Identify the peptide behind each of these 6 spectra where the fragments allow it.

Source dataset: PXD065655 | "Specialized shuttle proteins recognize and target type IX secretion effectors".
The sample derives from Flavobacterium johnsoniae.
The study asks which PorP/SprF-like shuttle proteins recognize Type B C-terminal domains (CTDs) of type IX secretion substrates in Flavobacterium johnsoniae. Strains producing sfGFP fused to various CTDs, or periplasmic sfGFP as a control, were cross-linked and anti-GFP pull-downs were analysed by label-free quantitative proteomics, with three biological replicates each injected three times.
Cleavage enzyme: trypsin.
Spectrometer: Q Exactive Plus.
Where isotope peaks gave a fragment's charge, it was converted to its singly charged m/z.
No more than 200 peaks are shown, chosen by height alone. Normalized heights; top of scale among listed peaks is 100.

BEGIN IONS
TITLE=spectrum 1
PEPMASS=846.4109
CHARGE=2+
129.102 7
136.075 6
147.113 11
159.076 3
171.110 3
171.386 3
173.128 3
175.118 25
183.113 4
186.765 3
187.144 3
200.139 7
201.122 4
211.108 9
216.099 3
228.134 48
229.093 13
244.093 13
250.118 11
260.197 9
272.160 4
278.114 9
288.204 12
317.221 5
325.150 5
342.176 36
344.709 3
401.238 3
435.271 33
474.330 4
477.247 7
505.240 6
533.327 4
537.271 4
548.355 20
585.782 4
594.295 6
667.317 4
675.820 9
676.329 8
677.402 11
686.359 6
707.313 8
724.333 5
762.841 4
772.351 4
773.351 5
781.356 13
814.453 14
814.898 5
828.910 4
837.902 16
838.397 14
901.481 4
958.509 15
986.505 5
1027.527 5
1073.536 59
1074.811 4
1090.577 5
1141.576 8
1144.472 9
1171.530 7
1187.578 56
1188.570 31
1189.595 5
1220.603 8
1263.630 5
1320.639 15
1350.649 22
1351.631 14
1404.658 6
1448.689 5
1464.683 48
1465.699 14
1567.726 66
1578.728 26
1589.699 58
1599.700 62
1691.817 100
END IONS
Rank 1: LNNYNS[Formyl]GSHEIFLR
Confidence in the match: 90%
Theoretical neutral mass: 1690.8063 Da; Intensity explained: 61%
Fragment assignments:
  175.118 y(1)
  288.204 y(2)
  435.271 y(3)
  548.355 y(4)
  677.402 y(5)
  814.453 y(6)
  901.481 y(7)
  958.509 y(8)
  1073.536 y(9)
  537.271 y(9)^2+
  1187.578 y(10)
  594.295 y(10)^2+
  1350.649 y(11)
  675.820 y(11)^2+
  1464.683 y(12)
  1578.728 y(13)
  228.134 b(2)
  342.176 b(3)
  505.240 b(4)
  1144.472 b(10)
  585.782 y(10)-NH3^2+
  667.317 y(11)-NH3^2+
  724.333 y(12)-NH3^2+
  781.356 y(13)-NH3^2+
  211.108 b(2)-NH3
  325.150 b(3)-NH3
  200.139 a(2)
  477.247 a(4)
  837.902 p-NH3^2+
  1691.817 p
  229.093 internal NN
  250.118 internal NY-CO
  278.114 internal NY
  136.075 Imm-Y
  838.397 p-NH3^2+ M+1
  1465.699 y(12) M+1

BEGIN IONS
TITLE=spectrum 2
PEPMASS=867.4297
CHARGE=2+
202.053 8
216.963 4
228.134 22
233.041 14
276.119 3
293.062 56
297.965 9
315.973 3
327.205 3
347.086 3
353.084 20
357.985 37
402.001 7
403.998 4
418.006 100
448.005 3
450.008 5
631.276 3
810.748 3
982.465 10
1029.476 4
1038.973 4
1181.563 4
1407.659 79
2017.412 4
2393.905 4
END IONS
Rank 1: LNVPEAQYYTDVH[Carbamidomethyl]K
Confidence in the match: 20%
Could also be: LNVPEAQYYTD[Carbamidomethyl]VHK (15%)
Too few site-determining ions to place the modification firmly.
Fragment assignments (top candidate):
  982.465 y(7)
  1181.563 y(9)
  1407.659 y(11)
  228.134 b(2)
  327.205 b(3)

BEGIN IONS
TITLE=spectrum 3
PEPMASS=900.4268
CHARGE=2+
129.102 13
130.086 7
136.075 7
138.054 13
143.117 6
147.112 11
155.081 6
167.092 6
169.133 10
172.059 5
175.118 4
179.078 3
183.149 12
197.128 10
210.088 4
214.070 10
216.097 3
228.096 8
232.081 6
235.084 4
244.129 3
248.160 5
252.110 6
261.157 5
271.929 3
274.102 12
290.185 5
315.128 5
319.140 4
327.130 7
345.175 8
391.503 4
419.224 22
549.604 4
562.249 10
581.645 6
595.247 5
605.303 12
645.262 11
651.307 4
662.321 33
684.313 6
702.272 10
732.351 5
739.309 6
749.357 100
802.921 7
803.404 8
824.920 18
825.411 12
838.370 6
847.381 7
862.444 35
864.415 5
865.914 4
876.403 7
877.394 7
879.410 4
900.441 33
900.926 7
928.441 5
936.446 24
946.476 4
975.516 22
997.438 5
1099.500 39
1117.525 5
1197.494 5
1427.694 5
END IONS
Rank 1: ASDVTNLYGFAVED[Carbamidomethyl]NK
Confidence in the match: 40%
Could also be: ASDVTNLYGFAVE[Carbamidomethyl]DNK (30%)
Too few site-determining ions to place the modification firmly.
Fragment assignments (top candidate):
  147.112 y(1)
  261.157 y(2)
  562.249 y(4)
  732.351 y(6)
  879.410 y(7)
  936.446 y(8)
  1099.500 y(9)
  1427.694 y(12)
  274.102 b(3)
  864.415 b(8)
  129.102 y(1)-H2O
  130.086 y(1)-NH3
  244.129 y(2)-NH3
  684.313 b(7)-NH3
  847.381 b(8)-NH3
  136.075 Imm-Y

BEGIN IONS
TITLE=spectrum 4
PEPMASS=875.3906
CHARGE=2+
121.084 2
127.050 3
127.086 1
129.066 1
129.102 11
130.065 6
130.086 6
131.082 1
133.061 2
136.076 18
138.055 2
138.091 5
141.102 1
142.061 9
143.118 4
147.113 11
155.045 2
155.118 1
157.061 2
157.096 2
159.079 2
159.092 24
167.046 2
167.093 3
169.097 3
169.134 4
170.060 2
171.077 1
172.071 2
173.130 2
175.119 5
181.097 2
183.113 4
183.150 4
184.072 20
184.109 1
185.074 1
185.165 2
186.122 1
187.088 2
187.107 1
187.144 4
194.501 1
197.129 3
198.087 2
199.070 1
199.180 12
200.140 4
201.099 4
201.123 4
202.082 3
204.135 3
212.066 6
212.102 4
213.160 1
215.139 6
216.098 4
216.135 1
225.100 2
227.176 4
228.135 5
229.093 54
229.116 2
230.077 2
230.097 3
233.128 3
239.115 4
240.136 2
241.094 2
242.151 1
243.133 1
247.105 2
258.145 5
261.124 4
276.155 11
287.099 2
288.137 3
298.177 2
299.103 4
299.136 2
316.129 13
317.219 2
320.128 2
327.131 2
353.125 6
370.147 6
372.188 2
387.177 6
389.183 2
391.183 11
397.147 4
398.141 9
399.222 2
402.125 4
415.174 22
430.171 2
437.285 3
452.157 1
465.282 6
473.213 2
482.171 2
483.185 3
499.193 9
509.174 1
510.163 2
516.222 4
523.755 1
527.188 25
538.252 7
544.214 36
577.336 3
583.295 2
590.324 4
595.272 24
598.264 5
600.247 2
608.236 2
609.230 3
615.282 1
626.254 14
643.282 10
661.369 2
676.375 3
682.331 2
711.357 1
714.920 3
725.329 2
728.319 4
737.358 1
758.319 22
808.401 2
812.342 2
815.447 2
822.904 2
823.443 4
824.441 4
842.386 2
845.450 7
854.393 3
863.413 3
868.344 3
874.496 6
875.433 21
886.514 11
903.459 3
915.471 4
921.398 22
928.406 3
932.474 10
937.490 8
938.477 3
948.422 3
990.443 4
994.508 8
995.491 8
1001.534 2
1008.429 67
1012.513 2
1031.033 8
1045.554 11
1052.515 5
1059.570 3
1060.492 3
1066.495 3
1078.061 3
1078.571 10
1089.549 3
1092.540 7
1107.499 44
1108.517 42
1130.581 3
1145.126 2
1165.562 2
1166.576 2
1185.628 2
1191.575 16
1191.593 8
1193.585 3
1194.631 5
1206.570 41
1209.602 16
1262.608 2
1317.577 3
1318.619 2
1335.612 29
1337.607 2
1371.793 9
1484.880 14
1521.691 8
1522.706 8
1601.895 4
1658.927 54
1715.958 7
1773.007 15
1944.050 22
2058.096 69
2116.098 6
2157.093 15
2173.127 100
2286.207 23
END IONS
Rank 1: [Carbamidomethyl]-GNWEVVSYYGFDEK
Confidence in the match: 50%
Fragment assignments:
  147.113 y(1)
  276.155 y(2)
  391.183 y(3)
  538.252 y(4)
  595.272 y(5)
  921.398 y(7)
  1008.429 y(8)
  1107.499 y(9)
  1206.570 y(10)
  1335.612 y(11)
  1521.691 y(12)
  229.093 b(2)
  415.174 b(3)
  544.214 b(4)
  643.282 b(5)
  129.102 y(1)-H2O
  130.086 y(1)-NH3
  258.145 y(2)-H2O
  212.066 b(2)-NH3
  398.141 b(3)-NH3
  527.188 b(4)-NH3
  626.254 b(5)-NH3
  725.329 b(6)-NH3
  201.099 a(2)
  387.177 a(3)
  516.222 a(4)
  430.171 internal NWE
  483.185 internal YGFD
  136.076 Imm-Y
  159.092 Imm-W
  230.097 b(2) M+1
  1522.706 y(12) M+1

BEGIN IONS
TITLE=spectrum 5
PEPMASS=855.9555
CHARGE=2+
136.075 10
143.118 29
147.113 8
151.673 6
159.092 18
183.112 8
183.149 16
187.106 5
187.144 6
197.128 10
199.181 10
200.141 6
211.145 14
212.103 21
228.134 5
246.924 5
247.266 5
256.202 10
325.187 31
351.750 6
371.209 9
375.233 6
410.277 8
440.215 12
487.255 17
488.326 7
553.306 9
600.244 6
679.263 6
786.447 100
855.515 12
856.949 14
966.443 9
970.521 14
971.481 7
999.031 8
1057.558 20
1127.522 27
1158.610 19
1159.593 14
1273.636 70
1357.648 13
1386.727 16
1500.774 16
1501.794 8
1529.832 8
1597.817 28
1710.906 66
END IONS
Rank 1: LPNIDTD[Carbamidomethyl]VPSNLSIR
Confidence in the match: 75%
Fragment assignments:
  375.233 y(3)
  488.326 y(4)
  786.447 y(7)
  1057.558 y(9)
  1158.610 y(10)
  1273.636 y(11)
  1386.727 y(12)
  1500.774 y(13)
  1597.817 y(14)
  211.145 b(2)
  325.187 b(3)
  553.306 b(5)
  183.149 a(2)
  1710.906 p
  197.128 internal VP
  200.141 internal NI-CO
  212.103 internal PN
  228.134 internal NI
  440.215 internal PNID

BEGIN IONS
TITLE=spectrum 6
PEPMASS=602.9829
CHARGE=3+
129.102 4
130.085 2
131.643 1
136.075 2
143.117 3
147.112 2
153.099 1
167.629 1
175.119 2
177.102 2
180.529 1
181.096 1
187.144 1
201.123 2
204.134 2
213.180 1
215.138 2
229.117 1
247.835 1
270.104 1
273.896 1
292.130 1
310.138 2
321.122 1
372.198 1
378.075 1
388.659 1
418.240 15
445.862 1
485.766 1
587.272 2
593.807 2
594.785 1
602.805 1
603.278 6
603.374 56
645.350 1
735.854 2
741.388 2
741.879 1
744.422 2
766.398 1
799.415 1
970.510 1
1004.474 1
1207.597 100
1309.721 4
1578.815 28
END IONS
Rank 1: VEPD[Carbamidomethyl]SQIVVPERPER
Confidence in the match: 35%
Fragment assignments:
  175.119 y(1)
  1309.721 y(11)
  741.388 y(12)^2+
  1578.815 y(13)
  229.117 b(2)
  766.398 y(6)-NH3
  201.123 a(2)